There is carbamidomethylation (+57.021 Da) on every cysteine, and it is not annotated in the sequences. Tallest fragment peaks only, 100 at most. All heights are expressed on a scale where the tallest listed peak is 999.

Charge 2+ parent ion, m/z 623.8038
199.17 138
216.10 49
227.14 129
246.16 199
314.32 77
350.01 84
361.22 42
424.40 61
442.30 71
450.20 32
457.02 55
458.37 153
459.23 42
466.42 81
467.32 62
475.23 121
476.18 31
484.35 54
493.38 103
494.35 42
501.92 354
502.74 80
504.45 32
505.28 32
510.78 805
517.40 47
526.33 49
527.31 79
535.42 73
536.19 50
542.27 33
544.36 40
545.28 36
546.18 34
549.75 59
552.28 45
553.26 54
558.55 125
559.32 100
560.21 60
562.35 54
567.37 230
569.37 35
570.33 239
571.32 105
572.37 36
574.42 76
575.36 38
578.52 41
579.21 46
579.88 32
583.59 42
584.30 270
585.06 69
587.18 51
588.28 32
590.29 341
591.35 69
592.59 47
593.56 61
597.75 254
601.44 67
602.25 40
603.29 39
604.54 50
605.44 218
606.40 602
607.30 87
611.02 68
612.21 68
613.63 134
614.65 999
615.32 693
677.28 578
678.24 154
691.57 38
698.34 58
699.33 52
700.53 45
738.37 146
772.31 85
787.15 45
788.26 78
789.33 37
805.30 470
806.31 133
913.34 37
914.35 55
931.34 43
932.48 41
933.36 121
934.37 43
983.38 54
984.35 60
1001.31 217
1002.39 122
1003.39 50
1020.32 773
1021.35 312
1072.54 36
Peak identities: 199.17 a2+ | 227.14 b2+ | 246.16 y2+ | 314.32 b3+ | 361.22 y3+ | 442.30 b4+ | 475.23 y4+ | 476.18 y4+ 13C | 510.78 y9++ | 542.27 a5+ | 552.28 b5-H2O+ | 553.26 b5-NH3+ | 567.37 y10++ | 570.33 b5+ | 571.32 b5+ 13C | 590.29 y5+ | 591.35 y5+ 13C | 614.65 precursor-H2O++ | 677.28 y6+ | 678.24 y6+ 13C | 772.31 b7+ | 788.26 y7-NH3+ | 789.33 y7-NH3+ 13C | 805.30 y7+ | 806.31 y7+ 13C | 933.36 y8+ | 934.37 y8+ 13C | 983.38 b9-H2O+ | 984.35 b9-NH3+ | 1001.31 b9+ | 1020.32 y9+ | 1021.35 y9+ 13C | 1072.54 b10+
First choice: ILSQQSDNDAR
Estimated confidence: 99%
Other possibilities: n/a
Theoretical neutral mass: 1245.5949 Da
Precursor mass error: -1.5 ppm
Explained intensity: 53%
Bond coverage: 10 of 10
From protein: DAGKc domain-containing protein (A0A8W8KCQ2)
Location: 403-413
Taxon: Magallana gigas
Measured neutral mass: 1245.593 Da
Stretches of unproven order: none

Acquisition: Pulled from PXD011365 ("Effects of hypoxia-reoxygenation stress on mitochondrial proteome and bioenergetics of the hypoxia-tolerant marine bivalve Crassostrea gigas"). Source species: Magallana gigas. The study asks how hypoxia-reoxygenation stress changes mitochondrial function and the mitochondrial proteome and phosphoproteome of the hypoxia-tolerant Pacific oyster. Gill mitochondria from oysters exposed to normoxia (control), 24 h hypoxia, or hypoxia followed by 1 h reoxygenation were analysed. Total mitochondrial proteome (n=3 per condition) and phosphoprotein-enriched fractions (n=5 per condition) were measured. Sample conditions: material: gill mitochondria; extract: phosphoprotein-enriched mitochondrial proteins. The digestion used trypsin. Fragment tolerance: 0.5 m/z.